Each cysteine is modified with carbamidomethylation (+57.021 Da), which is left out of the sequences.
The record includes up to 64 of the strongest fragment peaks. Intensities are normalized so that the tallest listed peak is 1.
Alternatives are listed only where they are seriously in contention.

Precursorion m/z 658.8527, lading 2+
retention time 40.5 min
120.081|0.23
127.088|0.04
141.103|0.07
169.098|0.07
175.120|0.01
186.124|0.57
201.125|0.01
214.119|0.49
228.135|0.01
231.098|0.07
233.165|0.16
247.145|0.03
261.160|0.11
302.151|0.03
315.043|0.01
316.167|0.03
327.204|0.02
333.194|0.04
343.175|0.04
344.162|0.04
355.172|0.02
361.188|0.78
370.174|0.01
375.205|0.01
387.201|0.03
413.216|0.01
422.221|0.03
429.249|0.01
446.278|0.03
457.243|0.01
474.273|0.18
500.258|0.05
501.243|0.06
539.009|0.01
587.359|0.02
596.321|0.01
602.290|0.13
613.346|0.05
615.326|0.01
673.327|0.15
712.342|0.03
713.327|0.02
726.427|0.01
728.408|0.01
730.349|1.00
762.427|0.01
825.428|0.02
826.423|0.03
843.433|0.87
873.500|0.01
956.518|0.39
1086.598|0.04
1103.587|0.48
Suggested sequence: NVFIIGATNRPD
Confidence: confident, 99%
PTMs: none
Molecular formula: C58H93N17O18
Share of listed intensity explained: 91%
Bond coverage: 9 of 11
Protein match: Transitional endoplasmic reticulum ATPase (VCP, P55072)
Residues: 616-627
Protein's organism: Homo sapiens
Assignments:
Imm-F: 120.081
a2+: 186.124
b2+: 214.119
y2+: 231.098
int(FI-CO): 233.165
int(VF): 247.145
int(FI): 261.160
a3+: 333.194
b3-H2O+: 343.175
b3-NH3+: 344.162
b3+: 361.188
y3-NH3+: 370.174
y3+: 387.201
y8-H2O++: 413.216
y8++: 422.221
a4+: 446.278
b4-NH3+: 457.243
b4+: 474.273
y4+: 501.243
b5+: 587.359
y5+: 602.290
y6+: 673.327
y7-H2O+: 712.342
y7-NH3+: 713.327
y7+: 730.349
y8-H2O+: 825.428
y8+: 843.433
y9+: 956.518
y10+: 1103.587

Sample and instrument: The sample material stems from Homo sapiens. The method of fragmentation was HCD.